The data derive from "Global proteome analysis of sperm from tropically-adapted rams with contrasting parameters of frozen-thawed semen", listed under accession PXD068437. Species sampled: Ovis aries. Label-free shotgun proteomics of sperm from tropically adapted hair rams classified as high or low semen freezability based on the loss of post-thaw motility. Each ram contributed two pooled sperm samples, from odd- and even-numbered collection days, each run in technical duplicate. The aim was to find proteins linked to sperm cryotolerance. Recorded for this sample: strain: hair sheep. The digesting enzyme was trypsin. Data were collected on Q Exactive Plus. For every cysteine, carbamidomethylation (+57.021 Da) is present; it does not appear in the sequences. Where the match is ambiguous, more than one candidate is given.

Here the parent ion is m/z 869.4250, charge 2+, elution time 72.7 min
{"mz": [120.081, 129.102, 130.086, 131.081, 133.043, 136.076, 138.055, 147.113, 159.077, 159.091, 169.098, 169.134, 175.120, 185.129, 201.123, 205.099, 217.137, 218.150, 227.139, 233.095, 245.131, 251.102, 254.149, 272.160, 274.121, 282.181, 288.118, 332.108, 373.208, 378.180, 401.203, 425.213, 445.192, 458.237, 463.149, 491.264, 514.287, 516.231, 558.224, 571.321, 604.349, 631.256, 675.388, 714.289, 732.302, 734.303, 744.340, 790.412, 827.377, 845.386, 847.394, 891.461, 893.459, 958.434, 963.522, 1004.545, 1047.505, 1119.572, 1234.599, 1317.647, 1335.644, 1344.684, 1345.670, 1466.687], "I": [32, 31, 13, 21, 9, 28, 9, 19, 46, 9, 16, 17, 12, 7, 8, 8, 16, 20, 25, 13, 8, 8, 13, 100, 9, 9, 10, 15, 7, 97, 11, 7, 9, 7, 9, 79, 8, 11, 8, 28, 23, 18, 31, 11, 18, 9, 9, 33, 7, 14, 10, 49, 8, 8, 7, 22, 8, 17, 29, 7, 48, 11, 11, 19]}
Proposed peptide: SALMTDDLTDAIICAK [high]
Modified residues: only the fixed ones
Chemical formula: C72H124N18O27S2
Theoretical neutral mass: 1736.8325 Da
Precursor mass error: +1.7 ppm
Cleavages seen: 14 of 15
Protein match: Uncharacterized protein (LOC101117350, A0AC11C732)
Position in protein: 99-114
Organism: Ovis aries
Fragment matches: 129.102 y1-H2O, 130.086 y1-NH3, 131.081 a2, 133.043 imm(C(cam)), 147.113 y1, 159.077 b2, 185.129 AL internal, 201.123 y2-NH3, 205.099 MT-CO internal, 217.137 LM-CO internal, 218.150 y2, 233.095 MT internal, 245.131 LM internal, 254.149 b3-H2O, 272.160 b3, 274.121 IC internal, 288.118 TDA internal, 332.108 TDD internal, 378.180 y3, 401.203 LTDA internal, 445.192 TDDL internal, 463.149 MTDD internal, 491.264 y4, 604.349 y5, 675.388 y6, 734.303 b7, 790.412 y7, 847.394 b8, 891.461 y8, 1004.545 y9, 1119.572 y10, 1234.599 y11, 1317.647 y12-H2O, 1335.644 y12, 1466.687 y13